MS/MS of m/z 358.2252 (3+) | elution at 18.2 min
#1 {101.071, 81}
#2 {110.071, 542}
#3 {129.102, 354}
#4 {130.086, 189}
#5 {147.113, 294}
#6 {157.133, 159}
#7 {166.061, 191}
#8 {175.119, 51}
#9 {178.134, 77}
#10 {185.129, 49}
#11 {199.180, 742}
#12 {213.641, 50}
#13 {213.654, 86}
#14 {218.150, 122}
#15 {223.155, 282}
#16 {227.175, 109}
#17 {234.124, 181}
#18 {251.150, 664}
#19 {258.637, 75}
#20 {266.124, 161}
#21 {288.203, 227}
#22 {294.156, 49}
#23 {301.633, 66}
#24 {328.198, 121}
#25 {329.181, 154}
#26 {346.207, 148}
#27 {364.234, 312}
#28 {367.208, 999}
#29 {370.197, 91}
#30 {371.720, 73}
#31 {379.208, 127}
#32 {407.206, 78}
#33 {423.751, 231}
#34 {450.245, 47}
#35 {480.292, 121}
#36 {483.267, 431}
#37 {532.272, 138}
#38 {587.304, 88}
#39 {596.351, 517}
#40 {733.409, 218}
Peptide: LLLHLHQAK
Confidence: 0.99
Modifications: none | Chemical formula: C50H85N15O11 | Theoretical neutral mass: 1071.6553 Da | Precursor mass error: -1.4 ppm | Observed mass: 1071.654 Da | Residues the ladder does not order: none
Labelled peaks:
#1 {101.071, 81} = imm(Q)
#2 {110.071, 542} = imm(H)
#3 {129.102, 354} = y1-H2O
#4 {130.086, 189} = y1-NH3
#5 {147.113, 294} = y1
#6 {157.133, 159} = ?
#7 {166.061, 191} = ?
#8 {175.119, 51} = ?
#9 {178.134, 77} = ?
#10 {185.129, 49} = ?
#11 {199.180, 742} = a2
#12 {213.641, 50} = ?
#13 {213.654, 86} = ?
#14 {218.150, 122} = y2
#15 {223.155, 282} = internal LH-CO
#16 {227.175, 109} = b2
#17 {234.124, 181} = ?
#18 {251.150, 664} = internal LH
#19 {258.637, 75} = ?
#20 {266.124, 161} = internal HQ
#21 {288.203, 227} = ?
#22 {294.156, 49} = ?
#23 {301.633, 66} = ?
#24 {328.198, 121} = y3-H2O
#25 {329.181, 154} = y3-NH3
#26 {346.207, 148} = y3
#27 {364.234, 312} = b6++
#28 {367.208, 999} = y6++
#29 {370.197, 91} = ?
#30 {371.720, 73} = ?
#31 {379.208, 127} = internal LHQ
#32 {407.206, 78} = ?
#33 {423.751, 231} = y7++
#34 {450.245, 47} = internal LHQA
#35 {480.292, 121} = y8++
#36 {483.267, 431} = y4
#37 {532.272, 138} = ?
#38 {587.304, 88} = ?
#39 {596.351, 517} = y5
#40 {733.409, 218} = y6

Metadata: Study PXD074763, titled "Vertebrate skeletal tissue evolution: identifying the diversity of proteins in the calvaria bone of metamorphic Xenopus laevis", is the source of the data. Taxon: Xenopus laevis. The sample: material: calvaria bone (frontoparietal); time: stage NF60 (metamorphic tadpole). The protein sample was treated with trypsin for digestion. MS2 spectra: HCD, acquired on Q Exactive HF-X.